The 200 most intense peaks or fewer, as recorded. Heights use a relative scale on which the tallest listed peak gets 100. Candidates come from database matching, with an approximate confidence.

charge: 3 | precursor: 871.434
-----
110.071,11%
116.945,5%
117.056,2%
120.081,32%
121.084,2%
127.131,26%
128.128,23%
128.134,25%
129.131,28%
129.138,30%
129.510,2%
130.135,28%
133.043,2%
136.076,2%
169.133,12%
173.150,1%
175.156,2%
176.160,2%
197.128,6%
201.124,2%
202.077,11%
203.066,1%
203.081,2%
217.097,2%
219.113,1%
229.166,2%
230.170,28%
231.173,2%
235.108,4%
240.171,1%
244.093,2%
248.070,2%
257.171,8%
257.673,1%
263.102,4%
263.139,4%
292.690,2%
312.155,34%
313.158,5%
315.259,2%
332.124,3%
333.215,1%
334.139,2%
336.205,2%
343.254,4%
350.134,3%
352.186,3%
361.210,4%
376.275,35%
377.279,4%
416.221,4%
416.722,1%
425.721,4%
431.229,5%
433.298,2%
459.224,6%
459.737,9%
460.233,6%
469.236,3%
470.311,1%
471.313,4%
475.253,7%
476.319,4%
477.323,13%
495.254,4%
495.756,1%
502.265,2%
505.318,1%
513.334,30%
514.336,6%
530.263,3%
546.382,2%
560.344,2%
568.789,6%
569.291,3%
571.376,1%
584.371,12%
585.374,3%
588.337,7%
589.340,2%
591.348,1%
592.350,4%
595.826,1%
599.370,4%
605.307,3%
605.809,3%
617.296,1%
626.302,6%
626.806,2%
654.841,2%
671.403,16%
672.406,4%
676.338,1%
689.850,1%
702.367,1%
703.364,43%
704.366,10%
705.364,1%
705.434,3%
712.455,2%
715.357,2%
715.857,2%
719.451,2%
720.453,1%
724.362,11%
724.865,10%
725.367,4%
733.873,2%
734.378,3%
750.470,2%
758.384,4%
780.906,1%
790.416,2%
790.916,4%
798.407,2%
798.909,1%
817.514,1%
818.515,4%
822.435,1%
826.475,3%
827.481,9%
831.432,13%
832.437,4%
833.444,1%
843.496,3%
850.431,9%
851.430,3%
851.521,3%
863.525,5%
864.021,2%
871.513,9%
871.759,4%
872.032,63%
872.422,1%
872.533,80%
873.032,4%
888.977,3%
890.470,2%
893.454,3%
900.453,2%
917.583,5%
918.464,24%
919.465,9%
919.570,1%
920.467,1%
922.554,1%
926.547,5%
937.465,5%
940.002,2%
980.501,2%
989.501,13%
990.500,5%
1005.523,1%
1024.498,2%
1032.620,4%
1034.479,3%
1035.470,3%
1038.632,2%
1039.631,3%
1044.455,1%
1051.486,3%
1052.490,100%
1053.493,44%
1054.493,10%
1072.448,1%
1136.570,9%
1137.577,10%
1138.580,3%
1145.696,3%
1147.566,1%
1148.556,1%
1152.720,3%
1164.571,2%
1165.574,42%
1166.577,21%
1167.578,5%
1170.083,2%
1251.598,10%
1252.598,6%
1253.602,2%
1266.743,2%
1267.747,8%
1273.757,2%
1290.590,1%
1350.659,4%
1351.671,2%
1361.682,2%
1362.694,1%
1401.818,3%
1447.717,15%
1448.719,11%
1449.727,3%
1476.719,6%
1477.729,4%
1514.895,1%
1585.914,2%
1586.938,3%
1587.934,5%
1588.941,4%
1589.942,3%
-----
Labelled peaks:
ion	m/z
y1	376.275
y2	513.334
y2^2	257.171
y3	584.371
y3^2	292.690
y4	671.403
y4^2	336.205
y5	831.432
y5^2	416.221
y6	918.464
y6^2	459.737
y7	989.501
y7^2	495.254
y8	1136.570
y8^2	568.789
y9	1251.598
y9^2	626.302
y10	1350.659
y11	1447.717
y11^2	724.362
y12^2	780.906
b1	361.210
b2	475.253
b3	588.337
b4	703.364
b5	850.431
b6	937.465
b7	1052.490
b8	1165.574
b11	1476.719
y6-H2O	900.453
y9-H2O^2	617.296
y11-H2O^2	715.357
b7-H2O	1034.479
b7-NH3	1035.470
b8-H2O	1147.566
a1	333.215
a3	560.344
a5	822.435
a7	1024.498
a8	1137.577
a11	1448.719
internal-PV-CO	169.133
internal-PV	197.128
internal-SD	203.066
internal-FS-H2O	217.097
internal-FA	219.113
internal-FS	235.108
internal-SC(cam)	248.070
internal-DF	263.102
internal-PVD	312.155
internal-DFS-H2O	332.124
internal-DFA	334.139
internal-DFS	350.134
internal-PVDF	459.224
internal-PVDFA	530.263
Imm-H	110.071
Imm-F	120.081
Imm-C(cam)	133.043
cleaved tag	230.170
tag reporter	127.131
tag reporter	128.128
tag reporter	128.134
tag reporter	129.131
tag reporter	129.138
tag reporter	130.135
Imm-F+i	121.084
cleaved tag+i	231.173
y2^2+i	257.673
internal-PVD+i	313.158
y1+i	377.279
y5^2+i	416.722
y7^2+i	495.756
y2+i	514.336
y8^2+i	569.291
y3+i	585.374
b3+i	589.340
y9^2+i	626.806
y4+i	672.406
b4+i	704.366
b4+2i	705.364
y11-H2O^2+i	715.857
y11^2+i	724.865
y11^2+2i	725.367
y5+i	832.437
y5+2i	833.444
b5+i	851.430
y6+i	919.465
y6+2i	920.467
y7+i	990.500
b7+i	1053.493
b7+2i	1054.493
a8+i	1138.580
b8+i	1166.577
b8+2i	1167.578
y9+i	1252.598
y9+2i	1253.602
y10+i	1351.671
a11+i	1449.727
b11+i	1477.729
Call: (tmt)-MNLDFSDIPVDFASC(cam)SAHK(tmt)
P(correct): 0.99
PTMs: a TMT 6/10/11-plex tag on the N-terminus, carbamidomethylation on C15 and a TMT 6/10/11-plex tag on K19; Chemical formula: C109[13C]8H180N26[15N]2O35S2; Calculated monoisotopic mass: 2611.2816 Da; Share of listed intensity explained: 70%; Backbone bonds with an ion: 18 of 18; Precursor neutral mass: 2611.280 Da; Specificity: one end was not made by the enzyme; Order not fixed by the main ion series: none

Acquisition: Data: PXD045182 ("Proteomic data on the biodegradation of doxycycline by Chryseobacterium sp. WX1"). The material is from Chryseobacterium sp. P567. The sample: strain: WX1; material: cells; time: 24 h; medium: doxycycline degradation medium. The digest was prepared with trypsin. Acquisition details: instrument Orbitrap Exploris 480, fragmentation HCD.